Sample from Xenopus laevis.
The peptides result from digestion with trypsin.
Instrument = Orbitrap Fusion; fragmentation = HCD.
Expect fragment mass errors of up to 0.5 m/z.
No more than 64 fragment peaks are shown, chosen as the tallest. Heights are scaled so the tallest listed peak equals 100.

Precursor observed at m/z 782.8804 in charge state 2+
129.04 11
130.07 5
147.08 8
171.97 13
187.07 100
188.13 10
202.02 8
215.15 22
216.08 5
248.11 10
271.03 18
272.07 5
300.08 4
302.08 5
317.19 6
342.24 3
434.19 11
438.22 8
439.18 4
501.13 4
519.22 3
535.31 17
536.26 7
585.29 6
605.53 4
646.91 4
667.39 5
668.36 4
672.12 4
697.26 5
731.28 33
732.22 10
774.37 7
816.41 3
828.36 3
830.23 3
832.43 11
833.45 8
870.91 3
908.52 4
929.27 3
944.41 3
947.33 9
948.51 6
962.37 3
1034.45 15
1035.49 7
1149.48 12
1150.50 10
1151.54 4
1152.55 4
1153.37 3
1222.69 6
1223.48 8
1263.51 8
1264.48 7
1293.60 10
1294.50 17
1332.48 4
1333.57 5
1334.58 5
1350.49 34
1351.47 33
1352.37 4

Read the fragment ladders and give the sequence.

Precursor (2+) at m/z 782.8804: neutral mass 1563.746 Da.

From a start of water plus a proton (19.018), the y ions read from the C-terminal end:
y1 147.08: +128.06 = K/Q
y2 248.11: +101.03 = T
y3 434.19: +186.08 = W
y4 535.31: +101.12 = T
y6 731.28: +195.97 = a gap that may be P + V (this step gives no order)
y7 832.43: +101.15 = T
y8 947.33: +114.90 = D
y9 1034.45: +87.12 = S
y10 1149.48: +115.03 = D
y11 1263.51: +114.03 = N
y12 1350.49: +86.98 = S
Step from the final y ion to the whole peptide (MH+): 214.26 = a gap that may be D + V, or L/I + T (this step gives no order)

Series: b; read from: N-terminus; start: a proton (1.007):
b2 215.15: +214.14 = a gap that may be D + V, or L/I + T (this step gives no order)
b3 302.08: +86.93 = S

Reading, N- to C-terminus: {214.14}SNDSDT{195.97}TWT(K/Q) (unresolved stretches are given as masses).

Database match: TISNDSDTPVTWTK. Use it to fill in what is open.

TI accounts for the 214.14 gap (calc. 214.132).
PV accounts for the 195.97 gap (calc. 196.121).
Whole peptide: calculated 1563.742 Da, measured 1563.746.

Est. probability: 0.99
Peak labels:
129.04  y1-18
147.08  y1
187.07  a2
215.15  b2
248.11  y2
302.08  b3
434.19  y3
535.31  y4
536.26  y4+i
731.28  y6
732.22  y6+i
816.41  b8-18
832.43  y7
947.33  y8
948.51  y8+i
1034.45  y9
1035.49  y9+i
1149.48  y10
1150.50  y10+i
1263.51  y11
1264.48  y11+i
1332.48  y12-18
1333.57  y12-17
1334.58  y12-17+i
1350.49  y12
1351.47  y12+i